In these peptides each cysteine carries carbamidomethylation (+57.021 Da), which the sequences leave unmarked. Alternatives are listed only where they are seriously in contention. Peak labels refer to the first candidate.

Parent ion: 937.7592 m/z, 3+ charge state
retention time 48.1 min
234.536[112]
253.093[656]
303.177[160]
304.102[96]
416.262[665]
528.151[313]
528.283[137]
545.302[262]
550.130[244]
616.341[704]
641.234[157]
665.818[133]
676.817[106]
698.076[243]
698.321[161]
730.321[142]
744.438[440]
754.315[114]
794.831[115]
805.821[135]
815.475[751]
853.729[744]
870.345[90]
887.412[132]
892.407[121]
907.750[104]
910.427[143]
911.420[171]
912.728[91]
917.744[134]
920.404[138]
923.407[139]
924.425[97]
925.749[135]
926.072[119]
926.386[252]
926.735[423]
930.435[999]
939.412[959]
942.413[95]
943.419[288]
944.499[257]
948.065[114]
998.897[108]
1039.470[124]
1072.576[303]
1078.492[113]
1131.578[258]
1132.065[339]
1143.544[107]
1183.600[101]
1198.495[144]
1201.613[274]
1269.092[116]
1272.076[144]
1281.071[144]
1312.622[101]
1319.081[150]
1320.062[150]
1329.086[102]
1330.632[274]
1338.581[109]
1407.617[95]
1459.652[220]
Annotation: 303.177 [y2], 416.262 [y3], 545.302 [y4], 616.341 [y5], 744.438 [y6], 815.475 [y7], 944.499 [y8], 1072.576 [y9], 1201.613 [y10], 676.817 [y11++], 853.729 [y20+++], 253.093 [b2], 528.151 [b4], 641.234 [b5], 754.315 [b6], 910.427 [b7], 1039.470 [b8], 1459.652 [b11], 730.321 [b11++], 805.821 [b12++], 870.345 [b13++], 998.897 [b15++], 1198.495 [b19++], 1319.081 [b21++], 528.283 [y4-NH3], 1183.600 [y10-H2O], 942.413 [y15-H2O++], 1329.086 [y21-NH3++], 892.407 [b7-H2O]
Assignment: HDCDLLREQYEEEQEAKAELQR + a sodium ion in place of a proton (+21.982 Da) (site open), fairly confident
Precursor neutral mass: 2810.256 Da

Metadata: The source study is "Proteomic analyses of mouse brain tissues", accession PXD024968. Sample: Mus musculus. The protease here was trypsin. Peptides were fragmented with HCD and the spectra were recorded on Q Exactive HF.